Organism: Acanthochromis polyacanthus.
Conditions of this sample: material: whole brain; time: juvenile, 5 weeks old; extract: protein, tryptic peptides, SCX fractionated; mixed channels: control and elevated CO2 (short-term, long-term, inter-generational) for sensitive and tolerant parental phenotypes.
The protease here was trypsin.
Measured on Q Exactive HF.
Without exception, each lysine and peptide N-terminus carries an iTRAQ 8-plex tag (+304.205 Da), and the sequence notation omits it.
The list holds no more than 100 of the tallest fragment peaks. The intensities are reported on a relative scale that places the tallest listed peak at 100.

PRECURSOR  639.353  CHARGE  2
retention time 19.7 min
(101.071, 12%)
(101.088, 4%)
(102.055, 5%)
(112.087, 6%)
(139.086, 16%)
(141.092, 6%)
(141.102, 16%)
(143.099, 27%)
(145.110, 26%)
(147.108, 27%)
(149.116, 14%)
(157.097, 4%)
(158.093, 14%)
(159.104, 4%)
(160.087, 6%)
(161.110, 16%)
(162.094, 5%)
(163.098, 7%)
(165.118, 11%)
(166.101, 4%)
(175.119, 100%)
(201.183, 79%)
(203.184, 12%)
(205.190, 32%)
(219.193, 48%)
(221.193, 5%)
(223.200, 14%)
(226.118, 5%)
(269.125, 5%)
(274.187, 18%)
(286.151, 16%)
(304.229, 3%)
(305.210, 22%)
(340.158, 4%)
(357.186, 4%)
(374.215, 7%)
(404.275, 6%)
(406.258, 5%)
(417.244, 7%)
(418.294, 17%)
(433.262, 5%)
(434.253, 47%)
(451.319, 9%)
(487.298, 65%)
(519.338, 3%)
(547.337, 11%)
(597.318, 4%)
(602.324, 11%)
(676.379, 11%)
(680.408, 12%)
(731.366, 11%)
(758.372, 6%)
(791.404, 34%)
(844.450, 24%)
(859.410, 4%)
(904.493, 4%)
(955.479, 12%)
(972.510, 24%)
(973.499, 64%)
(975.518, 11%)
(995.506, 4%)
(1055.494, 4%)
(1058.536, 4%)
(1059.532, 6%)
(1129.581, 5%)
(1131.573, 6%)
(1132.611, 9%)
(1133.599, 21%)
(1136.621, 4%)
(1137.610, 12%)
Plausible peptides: {"ELEDLQAR": 0.95}
Mods: only the fixed ones | Theoretical neutral mass: 1276.6930 Da | Cleavages seen: 6 of 7 | Source protein: Zgc:172323 (A0A3Q1GNT2) | Location: 339-346
Marked peaks: 175.119 y1 +R, 374.215 y3 +QA, 487.298 y4 +L, 602.324 y5 +D, 731.366 y6 +E, 844.450 y7 +L, 434.253 b1 +E, 547.337 b2 +L, 676.379 b3 +E, 791.404 b4 +D, 904.493 b5 +L, 158.093 y1-NH3, 357.186 y3-NH3, 406.258 a1, 519.338 a2, 101.071 Imm-Q, 102.055 Imm-E, 112.087 Imm-R-NH3, 305.210 intact tag